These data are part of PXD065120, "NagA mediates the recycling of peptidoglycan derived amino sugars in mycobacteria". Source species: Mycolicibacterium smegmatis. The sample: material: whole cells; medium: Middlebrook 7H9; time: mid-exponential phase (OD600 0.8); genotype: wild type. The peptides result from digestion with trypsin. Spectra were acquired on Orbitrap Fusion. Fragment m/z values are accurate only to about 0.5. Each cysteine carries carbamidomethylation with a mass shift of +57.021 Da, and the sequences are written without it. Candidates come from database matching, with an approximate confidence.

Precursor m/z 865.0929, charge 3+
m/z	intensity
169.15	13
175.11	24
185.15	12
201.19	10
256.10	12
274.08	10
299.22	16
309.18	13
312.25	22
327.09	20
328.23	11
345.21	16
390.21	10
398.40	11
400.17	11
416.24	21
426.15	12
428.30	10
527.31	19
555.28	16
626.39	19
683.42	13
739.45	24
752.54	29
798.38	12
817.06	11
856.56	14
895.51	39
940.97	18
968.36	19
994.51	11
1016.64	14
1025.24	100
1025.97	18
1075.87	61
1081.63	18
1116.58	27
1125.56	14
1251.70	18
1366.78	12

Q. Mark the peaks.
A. {"y1": 175.11, "y2": 312.25, "y5": 555.28, "y6": 626.39, "y7": 739.45, "y9": 895.51, "y10": 994.51, "y11": 1081.63, "y13": 1251.70, "y14": 1366.78, "y15++": 752.54, "y16++": 817.06, "y18++": 940.97, "y20++": 1025.24, "y21++": 1075.87, "y22++": 1125.56, "b3": 274.08, "b4": 345.21, "b2-H2O": 169.15, "b3-H2O": 256.10, "b4-H2O": 327.09, "b5-H2O": 426.15, "b6-H2O": 527.31, "a5": 416.24}

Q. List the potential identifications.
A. EGSAVTPATFEHDGLSVGVLAGGEHR
How sure: very strong, 99%

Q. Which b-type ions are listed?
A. b3 and b4.

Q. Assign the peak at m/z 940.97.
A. Ion: y18++. m/z: 940.97. Corresponds to the last 18 residues (TFEHDGLSVGVLAGGEHR), charge 2+.

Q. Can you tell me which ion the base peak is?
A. m/z 1025.24 is y20++: the last 20 residues (PATFEHDGLSVGVLAGGEHR), charge 2+.

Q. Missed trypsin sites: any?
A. None present.